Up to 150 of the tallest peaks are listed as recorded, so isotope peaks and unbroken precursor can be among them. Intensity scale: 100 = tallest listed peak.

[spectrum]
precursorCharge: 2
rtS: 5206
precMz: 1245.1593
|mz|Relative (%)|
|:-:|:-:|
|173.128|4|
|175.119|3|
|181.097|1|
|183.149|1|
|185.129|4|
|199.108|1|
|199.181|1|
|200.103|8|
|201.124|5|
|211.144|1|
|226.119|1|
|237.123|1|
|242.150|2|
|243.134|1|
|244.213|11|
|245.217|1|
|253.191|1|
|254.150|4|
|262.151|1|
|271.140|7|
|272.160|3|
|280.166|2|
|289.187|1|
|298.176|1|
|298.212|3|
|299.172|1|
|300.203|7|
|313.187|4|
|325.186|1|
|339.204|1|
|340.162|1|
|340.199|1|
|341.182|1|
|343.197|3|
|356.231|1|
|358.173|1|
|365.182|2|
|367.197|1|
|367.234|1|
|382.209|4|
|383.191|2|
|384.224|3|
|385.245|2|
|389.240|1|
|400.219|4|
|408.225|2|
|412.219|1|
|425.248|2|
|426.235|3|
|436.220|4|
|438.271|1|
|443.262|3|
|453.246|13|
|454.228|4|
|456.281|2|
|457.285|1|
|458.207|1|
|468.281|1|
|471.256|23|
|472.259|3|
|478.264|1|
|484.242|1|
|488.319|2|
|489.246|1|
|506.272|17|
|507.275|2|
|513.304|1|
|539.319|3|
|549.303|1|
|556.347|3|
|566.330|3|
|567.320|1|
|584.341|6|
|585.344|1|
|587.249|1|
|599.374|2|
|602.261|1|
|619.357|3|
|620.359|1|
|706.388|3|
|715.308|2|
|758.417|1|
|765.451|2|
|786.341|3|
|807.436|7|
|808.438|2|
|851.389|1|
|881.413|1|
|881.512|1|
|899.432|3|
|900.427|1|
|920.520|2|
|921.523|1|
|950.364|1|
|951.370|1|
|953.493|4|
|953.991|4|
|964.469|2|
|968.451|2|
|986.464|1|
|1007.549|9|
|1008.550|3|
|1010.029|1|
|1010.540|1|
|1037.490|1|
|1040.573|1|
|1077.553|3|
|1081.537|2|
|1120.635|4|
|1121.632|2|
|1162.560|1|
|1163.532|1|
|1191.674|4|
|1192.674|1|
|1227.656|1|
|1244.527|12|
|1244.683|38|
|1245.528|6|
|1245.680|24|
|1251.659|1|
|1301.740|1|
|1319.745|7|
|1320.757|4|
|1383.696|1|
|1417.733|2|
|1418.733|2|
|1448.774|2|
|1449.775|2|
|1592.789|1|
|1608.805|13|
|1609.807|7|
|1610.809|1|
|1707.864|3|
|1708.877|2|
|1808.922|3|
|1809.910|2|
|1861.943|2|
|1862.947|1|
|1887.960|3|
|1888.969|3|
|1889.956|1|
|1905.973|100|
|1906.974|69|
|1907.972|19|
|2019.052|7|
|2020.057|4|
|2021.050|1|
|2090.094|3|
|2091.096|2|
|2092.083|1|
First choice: SLAQAIPTVC[+57.0215]EQALSITSLPFSR
Assignment confidence: confident
Modifications: carbamidomethylation on C10
Chemical formula: C109H181N29O35S
Precursor error: +1.8 ppm
Taxon: Entamoeba histolytica
Measured neutral mass: 2488.304 Da
Order not fixed by the main ion series: S1-L2, E11-Q12, P20-F21
Interpreted peaks:
- a2, 173.128
- y1, 175.119
- internal-PT-H2O, 181.097
- internal-IP-CO, 183.149
- internal-LA, 185.129
- internal-PT, 199.108
- internal-AQ, 200.103
- b2, 201.124
- internal-IP, 211.144
- b3-H2O, 254.150
- y2, 262.151
- internal-AQA, 271.140
- b3, 272.160
- internal-PTV-H2O, 280.166
- internal-PTV, 298.176
- internal-LAQ, 313.187
- b4-H2O, 382.209
- b4-NH3, 383.191
- internal-LAQA, 384.224
- internal-ALSI, 385.245
- b4, 400.219
- a5, 443.262
- b5-H2O, 453.246
- b5-NH3, 454.228
- internal-PTVC[+57.0215], 458.207
- b5, 471.256
- b5 iso1, 472.259
- y4-NH3, 489.246
- y4, 506.272
- y4 iso1, 507.275
- a6, 556.347
- b6-H2O, 566.330
- b6, 584.341
- b6 iso1, 585.344
- internal-PTVC[+57.0215]E, 587.249
- y5, 619.357
- y5 iso1, 620.359
- y6, 706.388
- internal-PTVC[+57.0215]EQ, 715.308
- y7, 807.436
- y7 iso1, 808.438
- b9, 881.512
- y8, 920.520
- y8 iso1, 921.523
- y17++, 953.493
- y17++ iso1, 953.991
- y9, 1007.549
- y9 iso1, 1008.550
- y18++, 1010.029
- y18++ iso1, 1010.540
- y10, 1120.635
- y10 iso1, 1121.632
- y11, 1191.674
- y11 iso1, 1192.674
- y13, 1448.774
- y13 iso1, 1449.775
- y14, 1608.805
- y14 iso1, 1609.807
- y14 iso2, 1610.809
- y15, 1707.864
- y15 iso1, 1708.877
- y16, 1808.922
- y16 iso1, 1809.910
- y17-H2O, 1887.960
- y17-H2O iso1, 1888.969
- y17, 1905.973
- y17 iso1, 1906.974
- y17 iso2, 1907.972
- y18, 2019.052
- y18 iso1, 2020.057
- y18 iso2, 2021.050
- y19, 2090.094
- y19 iso1, 2091.096
- y19 iso2, 2092.083

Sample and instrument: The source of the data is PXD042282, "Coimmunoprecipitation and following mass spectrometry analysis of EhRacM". Organism of origin: Entamoeba histolytica HM-1:IMSS. Enzyme: trypsin. Mass spectrometer: Orbitrap Fusion Lumos.